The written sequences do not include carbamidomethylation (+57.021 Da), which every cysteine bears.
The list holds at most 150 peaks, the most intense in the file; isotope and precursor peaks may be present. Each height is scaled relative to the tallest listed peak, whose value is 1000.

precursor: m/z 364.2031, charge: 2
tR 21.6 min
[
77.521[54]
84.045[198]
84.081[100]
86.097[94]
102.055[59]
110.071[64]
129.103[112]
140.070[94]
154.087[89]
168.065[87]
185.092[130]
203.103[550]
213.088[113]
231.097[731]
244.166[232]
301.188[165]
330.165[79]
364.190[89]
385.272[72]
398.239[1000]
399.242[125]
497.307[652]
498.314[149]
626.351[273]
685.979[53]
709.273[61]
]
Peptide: TEVPGPK
ID confidence: 0.99
Close rivals: nothing close
Matched intensity: 84%
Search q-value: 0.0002
Observed mass: 726.392 Da
Residues the ladder does not order: P6-K7
Ion assignments:
  84.05 immonium E-H2O
  84.08 immonium K-NH3
  102.06 immonium E
  129.10 y1-H2O
  203.10 a2
  213.09 b2-H2O
  231.10 b2
  244.17 y2
  301.19 y3
  330.17 b3
  398.24 y4
  399.24 y4 13C
  497.31 y5
  498.31 y5 13C
  626.35 y6

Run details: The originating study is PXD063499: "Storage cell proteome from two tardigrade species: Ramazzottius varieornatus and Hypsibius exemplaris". Species in the dataset: Ramazzottius varieornatus and Hypsibius exemplaris. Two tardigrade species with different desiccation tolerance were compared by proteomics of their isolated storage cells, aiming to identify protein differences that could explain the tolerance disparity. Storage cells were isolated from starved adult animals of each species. Experimental condition: material: storage cells; treatment: starved 48 h. Enzyme used for proteolysis: trypsin. Instrument = Orbitrap Exploris 480; fragmentation = HCD.